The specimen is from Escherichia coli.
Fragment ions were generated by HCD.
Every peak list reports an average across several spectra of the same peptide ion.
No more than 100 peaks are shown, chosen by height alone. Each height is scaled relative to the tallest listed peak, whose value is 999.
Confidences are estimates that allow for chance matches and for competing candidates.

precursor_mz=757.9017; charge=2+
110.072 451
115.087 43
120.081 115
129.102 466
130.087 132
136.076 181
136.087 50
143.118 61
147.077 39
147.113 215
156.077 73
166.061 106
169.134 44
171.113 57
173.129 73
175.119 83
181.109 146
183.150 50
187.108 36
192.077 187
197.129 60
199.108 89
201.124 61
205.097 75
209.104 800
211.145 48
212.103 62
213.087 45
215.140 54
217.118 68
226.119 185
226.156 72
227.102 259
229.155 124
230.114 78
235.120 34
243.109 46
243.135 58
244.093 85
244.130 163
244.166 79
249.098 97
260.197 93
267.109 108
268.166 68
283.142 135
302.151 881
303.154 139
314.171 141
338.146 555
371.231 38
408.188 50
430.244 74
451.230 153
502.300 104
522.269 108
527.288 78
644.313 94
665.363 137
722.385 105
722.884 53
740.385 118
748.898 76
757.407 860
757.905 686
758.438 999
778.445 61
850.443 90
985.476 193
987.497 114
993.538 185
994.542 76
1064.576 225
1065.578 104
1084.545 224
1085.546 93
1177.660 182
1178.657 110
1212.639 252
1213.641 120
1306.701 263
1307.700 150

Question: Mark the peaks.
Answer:
209.10	b2+
757.91	precursor++
338.15	b3+
129.10	y1-H2O+
110.07	imm. H
1306.70	y11+
1064.58	y9+
147.11	y1+
993.54	y8+
1177.66	y10+
136.08	imm. Y
451.23	b4+
1307.70	y11+ 13C
181.11	a2+
314.17	int. ELA
665.36	y5+
130.09	y1-NH3+
1178.66	y10+ 13C
267.11	int. HE
522.27	b5+
722.39	y12++
502.30	y4+
1065.58	y9+ 13C
249.10	int. HE-H2O
260.20	y2+
850.44	b8+
994.54	y8+ 13C
748.90	precursor-H2O++
778.45	y6+
243.14	int. EL
215.14	int. EL-CO
722.88	y12++ 13C
243.11	int. NQ
371.23	y3-NH3+

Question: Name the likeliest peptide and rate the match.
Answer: AHELASQIYNQLK
Probability correct: 0.99